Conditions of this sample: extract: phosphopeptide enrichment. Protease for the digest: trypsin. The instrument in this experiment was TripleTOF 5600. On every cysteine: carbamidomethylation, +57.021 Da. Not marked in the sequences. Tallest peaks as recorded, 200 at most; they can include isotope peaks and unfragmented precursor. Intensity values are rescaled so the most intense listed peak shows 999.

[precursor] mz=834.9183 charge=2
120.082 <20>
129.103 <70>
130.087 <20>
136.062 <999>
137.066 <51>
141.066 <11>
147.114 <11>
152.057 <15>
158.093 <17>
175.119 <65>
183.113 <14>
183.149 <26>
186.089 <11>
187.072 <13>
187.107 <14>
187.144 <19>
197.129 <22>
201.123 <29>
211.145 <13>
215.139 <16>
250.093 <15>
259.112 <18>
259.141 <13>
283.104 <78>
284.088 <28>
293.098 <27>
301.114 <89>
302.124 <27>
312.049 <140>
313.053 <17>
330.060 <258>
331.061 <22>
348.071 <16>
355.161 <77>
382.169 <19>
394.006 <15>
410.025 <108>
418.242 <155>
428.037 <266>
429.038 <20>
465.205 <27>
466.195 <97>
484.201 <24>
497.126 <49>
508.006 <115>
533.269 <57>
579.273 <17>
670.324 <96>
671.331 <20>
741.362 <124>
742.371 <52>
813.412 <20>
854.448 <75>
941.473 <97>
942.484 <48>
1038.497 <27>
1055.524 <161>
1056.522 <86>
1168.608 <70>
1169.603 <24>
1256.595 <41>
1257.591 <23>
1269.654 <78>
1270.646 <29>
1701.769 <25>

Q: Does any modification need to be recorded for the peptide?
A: No, nothing to report.

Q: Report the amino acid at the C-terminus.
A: Arginine, R.

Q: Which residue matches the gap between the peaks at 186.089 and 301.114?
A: Between the peaks lies a gap of 115.025, matching aspartate (D), for which the residue mass is 115.027.

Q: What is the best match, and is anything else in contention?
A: QGDVTLNSLAHDAATR
Reliability: 99%

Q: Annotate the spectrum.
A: 175.119 -> y1 | 418.242 -> y4 | 533.269 -> y5 | 670.324 -> y6 | 741.362 -> y7 | 854.448 -> y8 | 941.473 -> y9 | 1055.524 -> y10 | 1168.608 -> y11 | 1269.654 -> y12 | 186.089 -> b2 | 301.114 -> b3 | 259.141 -> y2-NH3 | 1038.497 -> y10-NH3 | 283.104 -> b3-H2O | 284.088 -> b3-NH3 | 382.169 -> b4-H2O | 484.201 -> b5-NH3 | 158.093 -> a2 | 671.331 -> y6 iso1 | 742.371 -> y7 iso1 | 942.484 -> y9 iso1 | 1056.522 -> y10 iso1 | 1169.603 -> y11 iso1

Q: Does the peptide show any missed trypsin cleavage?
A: None present.

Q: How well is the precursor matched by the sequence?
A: Calculation gives m/z 834.9186, hence an error of -0.4 ppm.

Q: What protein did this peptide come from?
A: C-lysozyme inhibitor (ivy, A0A2U0MHC2), residues 47 to 62 (not unique: other genes encoding it, 6).